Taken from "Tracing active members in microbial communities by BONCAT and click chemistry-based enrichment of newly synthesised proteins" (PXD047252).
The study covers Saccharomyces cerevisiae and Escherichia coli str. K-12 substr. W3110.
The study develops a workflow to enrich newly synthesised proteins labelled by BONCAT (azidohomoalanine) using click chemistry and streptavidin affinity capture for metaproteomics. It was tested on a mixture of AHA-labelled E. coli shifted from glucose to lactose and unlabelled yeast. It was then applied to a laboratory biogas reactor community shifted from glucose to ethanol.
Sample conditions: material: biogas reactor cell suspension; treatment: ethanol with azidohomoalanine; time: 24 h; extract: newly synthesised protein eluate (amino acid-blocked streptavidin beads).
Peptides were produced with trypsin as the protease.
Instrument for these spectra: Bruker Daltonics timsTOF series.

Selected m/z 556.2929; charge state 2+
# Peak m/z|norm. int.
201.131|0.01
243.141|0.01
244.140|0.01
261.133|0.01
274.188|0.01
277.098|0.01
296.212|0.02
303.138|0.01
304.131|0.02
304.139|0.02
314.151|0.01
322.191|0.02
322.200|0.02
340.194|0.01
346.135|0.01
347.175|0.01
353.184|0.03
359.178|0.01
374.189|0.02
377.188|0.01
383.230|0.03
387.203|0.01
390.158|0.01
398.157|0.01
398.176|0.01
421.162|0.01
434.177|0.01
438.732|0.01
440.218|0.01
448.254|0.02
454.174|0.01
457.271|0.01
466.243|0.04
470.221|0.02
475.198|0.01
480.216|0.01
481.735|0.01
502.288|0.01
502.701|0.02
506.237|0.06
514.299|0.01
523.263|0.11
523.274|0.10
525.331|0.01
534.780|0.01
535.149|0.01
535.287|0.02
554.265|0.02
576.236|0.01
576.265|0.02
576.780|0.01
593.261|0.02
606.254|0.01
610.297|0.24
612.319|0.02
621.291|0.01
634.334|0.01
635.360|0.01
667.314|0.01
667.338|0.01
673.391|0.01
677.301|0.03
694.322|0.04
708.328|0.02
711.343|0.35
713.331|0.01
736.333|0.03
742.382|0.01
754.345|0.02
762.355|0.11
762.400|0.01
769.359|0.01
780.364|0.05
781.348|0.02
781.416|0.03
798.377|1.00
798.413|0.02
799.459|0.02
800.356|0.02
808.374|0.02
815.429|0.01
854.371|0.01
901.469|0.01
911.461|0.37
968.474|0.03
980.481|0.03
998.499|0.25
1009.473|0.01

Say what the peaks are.
y2 +FR (322.19) | y4 +GS (466.24) | y5 +G (523.26) | y6 +S (610.30) | y7 +T (711.34) | y8 +S (798.38) | y9 +I (911.46) | y10 +S (998.50) | b5 (502.29) | y5-NH3 (506.24) | y7-NH3 (694.32) | y7-H2O 2+ (347.18) | y8-H2O (780.36) | y8-NH3 (781.35) | y10-H2O (980.48) | b4-H2O (383.23)

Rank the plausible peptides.
ISISTSGGSFR
Probability correct: 99%

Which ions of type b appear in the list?
b5.

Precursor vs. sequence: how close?
Computed m/z 556.2907, giving +3.9 ppm error.

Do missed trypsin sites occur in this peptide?
The peptide contains none.